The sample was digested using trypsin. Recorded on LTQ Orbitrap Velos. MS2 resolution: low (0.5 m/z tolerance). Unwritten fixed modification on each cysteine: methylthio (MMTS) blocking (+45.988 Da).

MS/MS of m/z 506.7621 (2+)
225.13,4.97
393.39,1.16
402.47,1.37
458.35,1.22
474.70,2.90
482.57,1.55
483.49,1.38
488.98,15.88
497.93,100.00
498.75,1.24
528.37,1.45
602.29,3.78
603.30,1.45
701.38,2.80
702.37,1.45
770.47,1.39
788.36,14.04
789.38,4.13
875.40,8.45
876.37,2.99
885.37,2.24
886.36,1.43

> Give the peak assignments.
y5 602.29; y6 +V 701.38; y7 +S 788.36; y8 +S 875.40; b2 +HS 225.13; precursor-H2O(2+) 497.93; y5 M+1 603.30; y6 M+1 702.37; y7 M+1 789.38; y8 M+1 876.37

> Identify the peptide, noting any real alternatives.
  HSSVAEQVR, 99%

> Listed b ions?
b2.

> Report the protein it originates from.
Carboxylic ester hydrolase (coe2, B3SST2), residues 327 to 335.

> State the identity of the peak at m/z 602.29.
m/z 602.29, ion y5, the last 5 residues (AEQVR), charge 1+.

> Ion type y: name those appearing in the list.
y5, y6, y7 and y8.